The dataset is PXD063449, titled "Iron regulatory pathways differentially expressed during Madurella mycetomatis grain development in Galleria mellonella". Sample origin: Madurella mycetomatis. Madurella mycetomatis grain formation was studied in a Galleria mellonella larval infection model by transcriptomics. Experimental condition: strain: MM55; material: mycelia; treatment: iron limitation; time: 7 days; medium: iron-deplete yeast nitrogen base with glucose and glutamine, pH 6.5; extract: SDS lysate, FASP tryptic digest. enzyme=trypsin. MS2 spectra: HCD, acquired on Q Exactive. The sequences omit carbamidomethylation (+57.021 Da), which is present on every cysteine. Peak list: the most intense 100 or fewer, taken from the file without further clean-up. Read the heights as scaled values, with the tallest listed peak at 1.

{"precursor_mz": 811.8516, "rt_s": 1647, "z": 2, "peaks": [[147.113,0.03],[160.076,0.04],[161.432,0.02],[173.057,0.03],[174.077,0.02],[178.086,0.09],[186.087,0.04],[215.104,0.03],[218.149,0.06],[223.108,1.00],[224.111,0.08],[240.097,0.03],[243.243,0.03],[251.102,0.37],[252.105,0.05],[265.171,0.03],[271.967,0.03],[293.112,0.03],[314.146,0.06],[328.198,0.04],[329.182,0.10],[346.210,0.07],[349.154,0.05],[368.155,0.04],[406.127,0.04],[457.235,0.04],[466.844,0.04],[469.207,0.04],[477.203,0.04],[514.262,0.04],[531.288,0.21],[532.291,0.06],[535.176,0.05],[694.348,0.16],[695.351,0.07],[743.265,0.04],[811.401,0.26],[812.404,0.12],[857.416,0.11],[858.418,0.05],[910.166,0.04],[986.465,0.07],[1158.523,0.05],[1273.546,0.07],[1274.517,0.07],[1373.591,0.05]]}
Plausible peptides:
1. SYVDGDEYYGQQAK	very strong, 99%
Modifications: none
Chemical formula: C71H99N17O27
Mass error: -0.6 ppm
Cleavages seen: 10 of 13
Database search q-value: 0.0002
Source protein: Ribosome-associated complex subunit SSZ1 (MMYC01_204922, A0A175W4I8)
Residues: 55-68
Organism: Madurella mycetomatis
Observed mass: 1621.689 Da
Specificity: one end was not made by the enzyme
Order not fixed by the main ion series: S1-Y2, G5-D6, G10-Q11
Assignments:
* 147.113 = y1
* 173.057 = int. DG
* 186.087 = int. GQ
* 215.104 = int. VD
* 218.149 = y2
* 223.108 = a2
* 224.111 = a2 13C
* 251.102 = b2
* 252.105 = b2 13C
* 293.112 = int. EY
* 314.146 = int. GQQ
* 328.198 = y3-H2O
* 329.182 = y3-NH3
* 346.210 = y3
* 349.154 = int. YGQ
* 457.235 = y4-NH3
* 514.262 = y5-NH3
* 531.288 = y5
* 532.291 = y5 13C
* 694.348 = y6
* 695.351 = y6 13C
* 857.416 = y7
* 858.418 = y7 13C
* 986.465 = y8
* 1158.523 = y10
* 1273.546 = y11